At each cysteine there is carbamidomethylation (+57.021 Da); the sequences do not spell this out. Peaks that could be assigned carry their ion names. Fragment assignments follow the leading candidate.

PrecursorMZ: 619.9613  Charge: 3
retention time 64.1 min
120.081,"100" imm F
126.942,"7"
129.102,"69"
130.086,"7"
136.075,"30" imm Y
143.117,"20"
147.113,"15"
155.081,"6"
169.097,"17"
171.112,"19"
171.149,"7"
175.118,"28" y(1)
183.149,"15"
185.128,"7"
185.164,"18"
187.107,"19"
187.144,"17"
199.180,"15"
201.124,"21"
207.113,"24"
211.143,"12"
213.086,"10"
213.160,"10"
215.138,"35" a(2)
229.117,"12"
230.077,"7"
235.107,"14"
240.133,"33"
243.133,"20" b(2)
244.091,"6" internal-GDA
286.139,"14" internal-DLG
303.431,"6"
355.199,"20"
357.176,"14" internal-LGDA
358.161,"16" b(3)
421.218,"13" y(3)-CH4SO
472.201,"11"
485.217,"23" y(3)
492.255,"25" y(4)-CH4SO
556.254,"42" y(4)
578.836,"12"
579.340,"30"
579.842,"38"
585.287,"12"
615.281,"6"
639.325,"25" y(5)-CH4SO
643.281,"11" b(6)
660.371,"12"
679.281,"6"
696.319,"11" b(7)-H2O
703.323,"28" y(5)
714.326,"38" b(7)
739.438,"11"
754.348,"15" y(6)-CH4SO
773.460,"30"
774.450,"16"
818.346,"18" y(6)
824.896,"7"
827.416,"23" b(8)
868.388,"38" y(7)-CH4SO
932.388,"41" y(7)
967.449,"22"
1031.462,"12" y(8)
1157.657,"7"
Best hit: LEDLGDAIVNDFAYM[+15.9949]R (firm)
Intensity explained: 49% | Bonds covered: 11 of 15 | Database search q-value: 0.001 | Taxon: Stylophora pistillata | Observed mass: 1856.862 Da | Order not shown by the fragments: L1-E2, L4-D6, Y14-M15

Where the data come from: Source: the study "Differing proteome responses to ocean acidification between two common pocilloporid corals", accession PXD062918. Sample from Stylophora pistillata. Sample conditions: material: whole body tissue; treatment: seawater pCO2 ~940 ppm; time: 62 days; medium: seawater at 28 C; method: Q Exactive HF, label-free. Proteolysis was carried out with trypsin. These are HCD spectra.